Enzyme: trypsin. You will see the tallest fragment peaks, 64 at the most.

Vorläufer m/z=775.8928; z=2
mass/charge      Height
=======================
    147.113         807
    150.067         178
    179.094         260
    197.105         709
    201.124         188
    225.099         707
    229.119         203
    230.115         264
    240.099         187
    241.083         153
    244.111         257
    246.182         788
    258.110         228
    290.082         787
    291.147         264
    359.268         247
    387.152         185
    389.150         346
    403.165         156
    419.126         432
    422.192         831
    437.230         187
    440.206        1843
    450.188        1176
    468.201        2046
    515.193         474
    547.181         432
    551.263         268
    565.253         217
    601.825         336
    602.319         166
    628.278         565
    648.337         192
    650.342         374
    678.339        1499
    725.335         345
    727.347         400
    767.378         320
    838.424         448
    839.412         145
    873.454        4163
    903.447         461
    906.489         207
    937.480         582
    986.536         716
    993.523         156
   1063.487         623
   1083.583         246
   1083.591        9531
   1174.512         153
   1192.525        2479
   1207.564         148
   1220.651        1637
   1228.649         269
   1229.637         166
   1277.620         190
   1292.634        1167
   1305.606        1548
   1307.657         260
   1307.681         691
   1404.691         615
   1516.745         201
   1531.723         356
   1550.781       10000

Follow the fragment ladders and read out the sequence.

The precursor ion (m/z 775.8928, charge 2+) has a neutral mass of 1549.771 Da.

y series, C-terminal end first, starting from the mass of water plus a proton (19.018):
y1 147.113: +128.095 = K
y2 246.182: +99.069 = V
y3 359.268: +113.086 = L/I
y5 648.337: +289.069 = a gap that may be C(+57.02) + E (this step gives no order)
y7 873.454: +225.117 = a gap that may be P + Q (this step gives no order)
y8 986.536: +113.082 = L/I
y9 1083.583: +97.047 = P
y10 1220.651: +137.068 = H
y11 1307.681: +87.030 = S
Difference between MH+ and the last y ion: 243.10 = a gap that may be D + Q, or E + N, or G + W (this step gives no order)

With a proton (1.007) as the starting point, the b ladder from the N-terminus reads:
b2 244.111: +243.104 = a gap that may be D + K, or D + Q, or E + N, or G + W (this step gives no order)
b4 468.201: +224.090 = a gap that may be H + S (this step gives no order)
b5 565.253: +97.052 = P
b6 678.339: +113.086 = L/I
b8 903.447: +225.108 = a gap that may be P + Q (this step gives no order)
b9 1063.487: +160.040 = C(+57.02)
b10 1192.525: +129.038 = E
b11 1305.606: +113.081 = L/I
b12 1404.691: +99.085 = V
Difference between MH+ less water and the last b ion: 128.08 = K

Putting the steps together: {243.104}SHPL{225.108}C(cam)ELVK. This is not a full sequence. Read L as L or I.

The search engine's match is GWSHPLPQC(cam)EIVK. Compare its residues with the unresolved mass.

- GW: calculated 243.101, observed 243.104
- PQ: calculated 225.111, observed 225.108
Whole peptide: calculated 1549.771 Da, measured 1549.771.

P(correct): 0.99
Ion assignments: 147.113 = y1, 244.111 = b2, 246.182 = y2, 359.268 = y3, 403.165 = int. C(cam)EI, 437.230 = y7 2+, 440.206 = a4, 450.188 = b4-H2O, 468.201 = b4, 515.193 = int. PQC(cam)E, 565.253 = b5, 601.825 = y10-H2O 2+, 602.319 = y10-NH3 2+, 628.278 = int. PQC(cam)EI, 648.337 = y5, 650.342 = a6, 678.339 = b6, 725.335 = int. PLPQC(cam)E, 727.347 = int. PQC(cam)EIV, 767.378 = p-NH3 2+, 873.454 = y7, 903.447 = b8, 986.536 = y8, 1063.487 = b9, 1083.583 = y9, 1174.512 = b10-H2O, 1192.525 = b10, 1220.651 = y10, 1277.620 = a11, 1305.606 = b11, 1307.681 = y11, 1404.691 = b12, 1550.781 = p